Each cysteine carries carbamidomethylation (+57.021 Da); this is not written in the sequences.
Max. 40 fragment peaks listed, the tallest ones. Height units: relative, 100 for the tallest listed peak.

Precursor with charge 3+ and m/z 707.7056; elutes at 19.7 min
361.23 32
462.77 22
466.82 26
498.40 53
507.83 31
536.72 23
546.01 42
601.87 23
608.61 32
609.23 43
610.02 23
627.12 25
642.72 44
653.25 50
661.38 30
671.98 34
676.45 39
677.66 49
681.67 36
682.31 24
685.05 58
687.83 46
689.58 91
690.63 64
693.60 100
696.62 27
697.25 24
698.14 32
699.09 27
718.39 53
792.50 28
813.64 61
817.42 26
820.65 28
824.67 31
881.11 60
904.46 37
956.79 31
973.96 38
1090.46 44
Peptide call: KGGTFLLNTVWSVDELGER
Reliability: strong
Molecular formula: C95H149N25O30
Precursor error: +2.2 ppm
Bonds covered: 8 of 18
Species: Eubacterium limosum
Stretches of unproven order: K1-T9, D14-E15, G17-E18
Identified fragments:
361.23  y3+
466.82  b9++
536.72  y9-H2O++
546.01  y9++
609.23  b11++
653.25  b12++
718.39  y6+
817.42  y7+
824.67  b15++
881.11  b16++
904.46  y8+
973.96  b18++
1090.46  y9+

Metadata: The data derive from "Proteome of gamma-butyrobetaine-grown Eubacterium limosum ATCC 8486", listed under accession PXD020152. Organism(s): Eubacterium limosum. Sample details: strain: ATCC 8486; genome: CP019962.1; material: cells; treatment: gamma-butyrobetaine as growth substrate; dose: 50 mM; medium: defined anaerobic low salt medium. Peptides were generated by digestion with trypsin. Data were collected on Orbitrap Fusion. Fragments were measured at unit resolution, so match them within 0.5 m/z.